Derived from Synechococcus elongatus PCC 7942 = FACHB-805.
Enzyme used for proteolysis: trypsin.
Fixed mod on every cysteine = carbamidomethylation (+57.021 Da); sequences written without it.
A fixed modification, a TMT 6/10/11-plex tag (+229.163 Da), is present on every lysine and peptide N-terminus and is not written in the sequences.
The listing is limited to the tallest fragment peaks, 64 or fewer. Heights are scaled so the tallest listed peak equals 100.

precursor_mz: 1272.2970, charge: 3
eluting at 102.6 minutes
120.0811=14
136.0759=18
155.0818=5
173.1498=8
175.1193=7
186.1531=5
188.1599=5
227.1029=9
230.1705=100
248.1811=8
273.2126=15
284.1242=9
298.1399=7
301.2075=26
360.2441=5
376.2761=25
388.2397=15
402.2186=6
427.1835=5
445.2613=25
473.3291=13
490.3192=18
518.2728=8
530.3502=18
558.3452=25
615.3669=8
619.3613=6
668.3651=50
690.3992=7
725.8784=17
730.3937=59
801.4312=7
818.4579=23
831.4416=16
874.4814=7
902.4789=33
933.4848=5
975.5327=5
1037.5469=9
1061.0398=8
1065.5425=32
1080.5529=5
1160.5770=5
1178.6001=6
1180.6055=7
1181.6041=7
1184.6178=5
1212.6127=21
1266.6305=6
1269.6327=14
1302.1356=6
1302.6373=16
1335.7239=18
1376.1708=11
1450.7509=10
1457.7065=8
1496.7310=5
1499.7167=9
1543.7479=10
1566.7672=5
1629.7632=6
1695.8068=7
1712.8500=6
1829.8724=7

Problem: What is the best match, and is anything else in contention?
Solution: ASGIGDTAYFGPEAEFFIFDDVRFDQAENK
Estimated confidence: 0.99

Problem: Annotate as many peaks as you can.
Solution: 376.28 = y1+ | 490.32 = y2+ | 619.36 = y3+ | 690.40 = y4+ | 818.46 = y5+ | 933.48 = y6+ | 1080.55 = y7+ | 1335.72 = y9+ | 668.37 = y9++ | 1450.75 = y10+ | 725.88 = y10++ | 1712.85 = y12+ | 1160.58 = y17++ | 1302.14 = y20++ | 301.21 = b1+ | 388.24 = b2+ | 445.26 = b3+ | 558.35 = b4+ | 615.37 = b5+ | 730.39 = b6+ | 831.44 = b7+ | 902.48 = b8+ | 1065.54 = b9+ | 1212.61 = b10+ | 1269.63 = b11+ | 1566.77 = b14+ | 1695.81 = b15+ | 801.43 = y5-NH3+ | 273.21 = a1+ | 360.24 = a2+ | 530.35 = a4+ | 874.48 = a8+ | 1037.55 = a9+ | 1184.62 = a10+ | 155.08 = internal GP | 227.10 = internal PE | 284.12 = internal GPE | 298.14 = internal PEA | 427.18 = internal PEAE | 518.27 = internal DVRF | 120.08 = immonium F | 136.08 = immonium Y | 230.17 = cleaved tag | 1302.64 = y20++ isotope

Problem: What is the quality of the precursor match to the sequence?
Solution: By calculation the m/z is 1272.2929, which means an error of +3.2 ppm.

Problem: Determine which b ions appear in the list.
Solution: b1, b2, b3, b4, b5, b6, b7, b8, b9, b10, b11, b14 and b15.

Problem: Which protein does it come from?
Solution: Glutamine synthetase (Synpcc7942_2156, Q31L83), residues 120 to 149 (shared; other genes: 2).

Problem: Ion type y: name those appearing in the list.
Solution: y1, y2, y3, y4, y5, y6, y7, y9, y10, y12, y17 and y20.